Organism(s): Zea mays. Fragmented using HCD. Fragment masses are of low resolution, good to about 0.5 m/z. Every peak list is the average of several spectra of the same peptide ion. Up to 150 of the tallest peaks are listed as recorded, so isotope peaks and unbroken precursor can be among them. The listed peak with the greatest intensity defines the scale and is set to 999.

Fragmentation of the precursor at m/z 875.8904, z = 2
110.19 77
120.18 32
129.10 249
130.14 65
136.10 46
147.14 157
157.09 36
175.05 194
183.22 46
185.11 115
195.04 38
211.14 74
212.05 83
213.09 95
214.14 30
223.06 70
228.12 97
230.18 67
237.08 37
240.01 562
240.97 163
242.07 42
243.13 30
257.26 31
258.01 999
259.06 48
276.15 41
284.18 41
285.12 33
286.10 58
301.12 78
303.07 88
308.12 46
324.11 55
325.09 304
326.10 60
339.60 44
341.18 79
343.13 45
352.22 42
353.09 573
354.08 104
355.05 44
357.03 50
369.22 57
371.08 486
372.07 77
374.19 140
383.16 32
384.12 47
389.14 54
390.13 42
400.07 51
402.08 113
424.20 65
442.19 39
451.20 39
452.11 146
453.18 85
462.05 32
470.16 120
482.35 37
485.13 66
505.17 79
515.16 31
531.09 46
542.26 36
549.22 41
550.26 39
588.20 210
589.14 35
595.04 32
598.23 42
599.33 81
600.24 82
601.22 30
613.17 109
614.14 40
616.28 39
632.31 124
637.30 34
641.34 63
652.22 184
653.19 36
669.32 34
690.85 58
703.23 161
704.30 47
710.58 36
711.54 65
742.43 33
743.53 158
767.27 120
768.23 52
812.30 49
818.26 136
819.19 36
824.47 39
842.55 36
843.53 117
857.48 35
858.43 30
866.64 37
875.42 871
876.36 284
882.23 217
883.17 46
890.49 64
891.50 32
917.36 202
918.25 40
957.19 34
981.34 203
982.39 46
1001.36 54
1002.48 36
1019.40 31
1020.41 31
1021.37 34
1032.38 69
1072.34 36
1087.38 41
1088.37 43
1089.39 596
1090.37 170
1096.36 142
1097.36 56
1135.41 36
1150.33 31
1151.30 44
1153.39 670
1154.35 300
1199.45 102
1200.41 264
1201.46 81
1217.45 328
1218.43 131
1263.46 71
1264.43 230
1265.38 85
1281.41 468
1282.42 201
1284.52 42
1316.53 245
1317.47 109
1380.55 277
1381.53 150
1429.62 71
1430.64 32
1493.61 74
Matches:
* EQIVQGDVDDM(ox)MAQR: fairly confident, 90%
* EQIVQGDVDDMM(ox)AQR: doubtful, 10%
The site of the modification is ambiguous.
Modified residues: oxidation on M11; Elemental formula: C69H115N21O28S2; Matched intensity: 44%; Bonds covered: 13 of 14; Stretches of unproven order: E1-Q2
What each peak is for the first candidate: b2 258.01; y10 1153.39; b3-H2O 353.09; b2-H2O 240.01; b3 371.08; y11 1281.41; y10 13C 1154.35; y12 1380.55; y11-NH3 1264.43; y7 882.23; y8 981.34; y11 13C 1282.42; y1 175.05; y5 652.22; y12 13C 1381.53; b4-H2O 452.11; y9 1096.36; y3 374.19; y11-H2O++ 632.31; b4 470.16; y6 767.27; y2 303.07; y11-NH3 13C 1265.38; y4 505.17; b3 13C 372.07; y13 1493.61; y11-H2O 1263.46; y2-NH3 286.10; y9 13C 1097.36; y6 13C 768.23; y7 13C 883.17; y8 13C 982.39; a3 343.13; b5 598.23; a4 442.19; y5 13C 653.19; y1-H2O 157.09; y10-H2O 1135.41; b6-H2O 637.30